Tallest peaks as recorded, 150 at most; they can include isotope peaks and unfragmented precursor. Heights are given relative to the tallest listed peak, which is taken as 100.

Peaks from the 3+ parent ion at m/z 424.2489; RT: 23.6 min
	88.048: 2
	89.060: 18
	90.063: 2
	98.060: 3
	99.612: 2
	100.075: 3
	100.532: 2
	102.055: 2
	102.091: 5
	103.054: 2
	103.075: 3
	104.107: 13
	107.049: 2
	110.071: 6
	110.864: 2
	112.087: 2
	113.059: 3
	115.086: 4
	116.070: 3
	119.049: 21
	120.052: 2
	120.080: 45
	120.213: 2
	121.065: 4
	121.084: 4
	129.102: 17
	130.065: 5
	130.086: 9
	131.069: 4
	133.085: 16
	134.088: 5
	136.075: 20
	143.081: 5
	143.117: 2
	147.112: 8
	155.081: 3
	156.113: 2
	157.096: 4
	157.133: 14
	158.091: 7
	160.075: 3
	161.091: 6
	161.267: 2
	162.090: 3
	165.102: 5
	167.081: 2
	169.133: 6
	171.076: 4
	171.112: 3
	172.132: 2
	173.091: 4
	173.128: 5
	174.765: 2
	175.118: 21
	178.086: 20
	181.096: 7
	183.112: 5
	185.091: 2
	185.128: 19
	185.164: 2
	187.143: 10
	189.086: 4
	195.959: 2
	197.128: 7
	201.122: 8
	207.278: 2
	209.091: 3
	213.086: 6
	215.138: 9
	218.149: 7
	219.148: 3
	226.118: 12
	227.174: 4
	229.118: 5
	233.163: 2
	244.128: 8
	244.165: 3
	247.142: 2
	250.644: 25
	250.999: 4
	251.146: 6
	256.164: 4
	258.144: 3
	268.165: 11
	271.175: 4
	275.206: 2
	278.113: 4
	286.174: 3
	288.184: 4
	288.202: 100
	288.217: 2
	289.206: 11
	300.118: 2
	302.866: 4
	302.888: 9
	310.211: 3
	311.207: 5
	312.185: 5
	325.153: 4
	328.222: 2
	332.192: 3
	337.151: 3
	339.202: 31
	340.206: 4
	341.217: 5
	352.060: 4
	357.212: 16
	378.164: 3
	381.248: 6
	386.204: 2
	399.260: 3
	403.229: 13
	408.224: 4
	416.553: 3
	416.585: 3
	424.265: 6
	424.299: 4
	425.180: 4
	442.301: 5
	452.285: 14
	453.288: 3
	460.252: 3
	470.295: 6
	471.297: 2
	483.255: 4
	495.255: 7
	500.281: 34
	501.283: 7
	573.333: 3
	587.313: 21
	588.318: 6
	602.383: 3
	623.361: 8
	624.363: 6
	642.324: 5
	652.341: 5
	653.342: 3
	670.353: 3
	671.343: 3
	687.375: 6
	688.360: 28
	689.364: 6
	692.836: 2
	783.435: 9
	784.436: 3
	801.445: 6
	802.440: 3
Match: IAATILTSPDLR
Estimated confidence: 0.99
Modified residues: none; Chemical formula: C56H99N15O18; Calculated mass: 1269.7293 Da; Precursor error: -3.4 ppm; Explained intensity: 54%; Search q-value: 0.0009; Source protein: Aspartate aminotransferase, mitochondrial (Got2, P05202); Protein positions: 326-337; Precursor neutral mass: 1269.725 Da
Assigned peaks: 112.087 (imm. R-NH3), 115.086 (internal AA-CO), 143.081 (internal AA), 155.081 (internal AT-H2O), 157.096 (internal SP-CO), 157.133 (a2), 158.091 (y1-NH3), 161.091 (internal TS-CO), 167.081 (internal SP-H2O), 171.076 (internal TS-H2O), 173.091 (internal AT), 175.118 (y1), 185.091 (internal SP), 185.128 (b2), 187.143 (internal TI-CO), 189.086 (internal TS), 197.128 (internal TI-H2O), 201.122 (internal DL-CO), 213.086 (internal PD), 215.138 (internal TI), 226.118 (internal AAT-H2O), 227.174 (internal IL), 229.118 (internal DL), 244.128 (internal AAT), 250.644 (y4 2+), 251.146 (y4 2+ isotope), 256.164 (b3), 268.165 (internal ATI-H2O), 271.175 (y2-NH3), 286.174 (internal ATI), 288.202 (y2), 289.206 (y2 isotope), 300.118 (internal SPD), 310.211 (internal TIL-H2O), 328.222 (internal TIL), 339.202 (b4-H2O), 340.206 (b4-H2O isotope), 357.212 (b4), 386.204 (y3-NH3), 399.260 (internal ATIL), 403.229 (y3), 442.301 (a5), 452.285 (b5-H2O), 453.288 (b5-H2O isotope), 470.295 (b5), 471.297 (b5 isotope), 483.255 (y4-NH3), 500.281 (y4), 501.283 (y4 isotope), 587.313 (y5), 588.318 (y5 isotope), 670.353 (y6-H2O), 688.360 (y6), 689.364 (y6 isotope), 783.435 (y7-H2O), 784.436 (y7-H2O isotope), 801.445 (y7)

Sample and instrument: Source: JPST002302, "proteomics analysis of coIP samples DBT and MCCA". organism=Mus musculus. The sample: genotype: wild type; treatment: anti-MCCA antibody pull-down. For digestion, trypsin was used. The mass spectrometer used was Q Exactive, with HCD as the fragmentation method.